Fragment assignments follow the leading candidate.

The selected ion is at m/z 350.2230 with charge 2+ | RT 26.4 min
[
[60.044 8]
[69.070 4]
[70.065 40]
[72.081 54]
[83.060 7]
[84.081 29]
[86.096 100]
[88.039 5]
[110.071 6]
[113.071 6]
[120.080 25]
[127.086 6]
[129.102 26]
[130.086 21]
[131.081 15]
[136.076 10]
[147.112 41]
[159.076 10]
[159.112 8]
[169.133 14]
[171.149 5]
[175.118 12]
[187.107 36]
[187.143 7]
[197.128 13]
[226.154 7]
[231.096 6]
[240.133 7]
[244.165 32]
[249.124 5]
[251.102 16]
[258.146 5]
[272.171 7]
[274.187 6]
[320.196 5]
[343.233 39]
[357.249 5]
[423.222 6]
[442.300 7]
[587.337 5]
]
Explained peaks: 147.112 = y(1), 343.233 = y(3), 442.300 = y(4), 159.076 = b(2), 258.146 = b(3), 129.102 = y(1)-H2O, 130.086 = y(1)-NH3, 240.133 = b(3)-H2O, 131.081 = a(2), 60.044 = imm. S, 70.065 = imm. P, 72.081 = imm. V, 84.081 = imm. K-NH3
Candidate sequences:
1) ASVVPVK - probable, 95%
Mods: none | Error: -1.8 ppm | Share of listed intensity explained: 45% | Bond coverage: 4 of 6 | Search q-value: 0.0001 | Protein's organism: Homo sapiens | Order not shown by the fragments: A1-S2, P5-V6

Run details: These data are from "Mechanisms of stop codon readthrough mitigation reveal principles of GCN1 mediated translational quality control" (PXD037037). Species listed for the study: Caenorhabditis elegans and Homo sapiens. The enzyme used for digestion was trypsin. Run on Q Exactive HF, fragmented with HCD.